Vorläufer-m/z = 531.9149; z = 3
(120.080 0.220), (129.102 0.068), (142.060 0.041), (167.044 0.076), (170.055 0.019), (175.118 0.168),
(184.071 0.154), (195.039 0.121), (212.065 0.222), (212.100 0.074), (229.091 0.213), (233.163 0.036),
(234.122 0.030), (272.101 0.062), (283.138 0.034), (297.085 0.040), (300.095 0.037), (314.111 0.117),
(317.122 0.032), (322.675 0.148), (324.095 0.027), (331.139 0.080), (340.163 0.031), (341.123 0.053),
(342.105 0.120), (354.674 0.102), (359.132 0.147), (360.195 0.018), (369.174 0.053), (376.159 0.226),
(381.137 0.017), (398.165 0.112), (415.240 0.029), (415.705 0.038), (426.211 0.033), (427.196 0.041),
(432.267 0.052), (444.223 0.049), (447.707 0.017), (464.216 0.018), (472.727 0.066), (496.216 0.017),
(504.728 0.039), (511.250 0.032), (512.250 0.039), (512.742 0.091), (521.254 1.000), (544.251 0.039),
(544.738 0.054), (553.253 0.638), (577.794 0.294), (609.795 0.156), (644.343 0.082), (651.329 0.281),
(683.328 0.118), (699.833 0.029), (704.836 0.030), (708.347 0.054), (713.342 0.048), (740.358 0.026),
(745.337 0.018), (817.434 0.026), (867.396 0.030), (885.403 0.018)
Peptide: NNFLPNADM(+15.99)ETRR
How sure: near certain
Not ruled out: none close
PTMs: oxidation on M9 | Molecular formula: C65H104N22O23S | Theoretical neutral mass: 1592.7365 Da | Source protein: Ubiquitin carboxyl-terminal hydrolase 9X (USP9X, Q93008) | Organism: Homo sapiens | Measured neutral mass: 1592.723 Da
Identified fragments: {"F immonium": 120.080, "y1": 175.118, "b2-NH3": 212.065, "b2": 229.091, "internal PNA": 283.138, "y5-CH4SO 2+": 322.675, "y5 2+": 354.674, "b3-NH3": 359.132, "b3": 376.159, "internal PNAD": 398.165, "y3-NH3": 415.240, "y7-CH4SO 2+": 415.705, "y3": 432.267, "y7 2+": 447.707, "y8-CH4SO 2+": 472.727, "y8-NH3 2+": 496.216, "y8 2+": 504.728, "y9-CH4SO 2+": 521.254, "y9-H2O 2+": 544.251, "y9-NH3 2+": 544.738, "y9 2+": 553.253, "y10-CH4SO 2+": 577.794, "y10 2+": 609.795, "y5-CH4SO": 644.343, "y11-CH4SO 2+": 651.329, "y11 2+": 683.328, "y5": 708.347}

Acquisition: Sample organism: Homo sapiens. The peptides result from digestion with trypsin. MS/MS fragmentation: HCD.